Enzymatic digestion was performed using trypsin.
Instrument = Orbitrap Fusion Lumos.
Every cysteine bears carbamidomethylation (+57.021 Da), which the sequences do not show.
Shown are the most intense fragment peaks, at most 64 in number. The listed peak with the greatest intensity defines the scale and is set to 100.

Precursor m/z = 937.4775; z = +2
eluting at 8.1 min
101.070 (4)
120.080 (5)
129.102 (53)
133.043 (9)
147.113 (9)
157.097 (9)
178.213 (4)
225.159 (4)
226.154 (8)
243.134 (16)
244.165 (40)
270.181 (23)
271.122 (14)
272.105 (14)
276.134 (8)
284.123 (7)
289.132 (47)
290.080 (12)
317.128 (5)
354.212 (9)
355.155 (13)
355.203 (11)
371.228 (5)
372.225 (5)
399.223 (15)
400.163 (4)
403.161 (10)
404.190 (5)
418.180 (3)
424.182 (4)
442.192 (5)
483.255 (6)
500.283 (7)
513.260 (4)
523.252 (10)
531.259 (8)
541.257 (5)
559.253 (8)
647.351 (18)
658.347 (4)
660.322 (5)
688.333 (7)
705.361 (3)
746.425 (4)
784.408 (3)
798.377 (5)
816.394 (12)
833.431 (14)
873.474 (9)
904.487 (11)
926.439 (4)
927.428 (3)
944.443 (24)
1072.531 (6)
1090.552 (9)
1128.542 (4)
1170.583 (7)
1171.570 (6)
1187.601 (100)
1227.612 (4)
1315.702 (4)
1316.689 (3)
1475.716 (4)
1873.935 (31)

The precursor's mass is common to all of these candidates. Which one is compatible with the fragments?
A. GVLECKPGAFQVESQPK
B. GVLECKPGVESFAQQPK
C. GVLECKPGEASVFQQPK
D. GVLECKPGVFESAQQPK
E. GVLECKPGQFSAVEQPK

C (GVLECKPGEASVFQQPK). For the b and y ions, the match counts are 13 for A, 14 for B, 19 for C, 14 for D and 13 for E.

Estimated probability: 0.99
Assigned peaks: 101.070 immonium Q, 120.080 immonium F, 129.102 a2, 133.043 immonium C(cam), 147.113 y1, 157.097 b2, 226.154 y2-H2O, 243.134 int(LE), 244.165 y2, 270.181 b3, 276.134 int(FQ), 284.123 int(PGE), 289.132 int(CK), 290.080 int(EC), 354.212 y3-H2O, 371.228 a4, 372.225 y3, 399.223 b4, 403.161 int(LEC), 404.190 int(FQQ), 442.192 int(PGEAS), 483.255 y4-NH3, 500.283 y4, 531.259 a5, 559.253 b5, 647.351 y5, 658.347 y12^2, 746.425 y6, 784.408 b7, 904.487 y8, 1072.531 y10-H2O, 1090.552 y10, 1128.542 b11, 1170.583 y11-NH3, 1187.601 y11, 1227.612 b12, 1315.702 y12, 1475.716 y13, 1873.935 precursor